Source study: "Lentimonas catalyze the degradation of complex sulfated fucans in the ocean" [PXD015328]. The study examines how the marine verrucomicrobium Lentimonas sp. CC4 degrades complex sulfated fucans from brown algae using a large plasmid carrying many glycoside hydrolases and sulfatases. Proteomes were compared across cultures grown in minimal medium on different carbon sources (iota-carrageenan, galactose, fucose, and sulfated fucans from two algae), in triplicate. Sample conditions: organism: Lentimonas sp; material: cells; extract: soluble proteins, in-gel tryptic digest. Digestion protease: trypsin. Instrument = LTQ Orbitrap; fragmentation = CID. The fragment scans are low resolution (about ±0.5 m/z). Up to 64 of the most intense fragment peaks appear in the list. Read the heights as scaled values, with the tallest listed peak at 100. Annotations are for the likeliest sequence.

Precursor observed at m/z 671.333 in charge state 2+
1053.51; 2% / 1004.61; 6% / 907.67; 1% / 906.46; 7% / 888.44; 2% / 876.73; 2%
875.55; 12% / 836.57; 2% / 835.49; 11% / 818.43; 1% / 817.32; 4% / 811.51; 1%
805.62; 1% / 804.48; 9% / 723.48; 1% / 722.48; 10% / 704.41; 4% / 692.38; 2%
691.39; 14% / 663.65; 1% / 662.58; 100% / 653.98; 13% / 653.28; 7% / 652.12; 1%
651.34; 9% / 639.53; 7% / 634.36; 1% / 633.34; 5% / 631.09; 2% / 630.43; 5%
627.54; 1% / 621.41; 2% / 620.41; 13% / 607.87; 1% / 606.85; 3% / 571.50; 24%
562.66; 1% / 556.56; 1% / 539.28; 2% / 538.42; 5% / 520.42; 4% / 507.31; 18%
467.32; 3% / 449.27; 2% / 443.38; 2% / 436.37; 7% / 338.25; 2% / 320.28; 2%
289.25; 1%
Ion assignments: [(289.25, "y2"), (436.37, "y3"), (507.31, "y4"), (620.41, "y5"), (691.39, "y6"), (804.48, "y7"), (875.55, "y8"), (1004.61, "y9"), (571.50, "y10++"), (606.85, "y11++"), (467.32, "b4"), (538.42, "b5"), (651.34, "b6"), (722.48, "b7"), (835.49, "b8"), (906.46, "b9"), (320.28, "b3-H2O"), (449.27, "b4-H2O"), (520.42, "b5-H2O"), (633.34, "b6-H2O"), (704.41, "b7-H2O"), (662.58, "p-H2O++"), (539.28, "b5 M+1"), (621.41, "y5 M+1"), (634.36, "b6-H2O M+1"), (692.38, "y6 M+1"), (723.48, "b7 M+1"), (805.62, "y7 M+1"), (836.57, "b8 M+1"), (876.73, "y8 M+1")]
Assignment: EAHEAIAIAM(+15.99)NR
Reliability: 99%
Could also be: none
Matched intensity: 84%; Observed mass: 1340.651 Da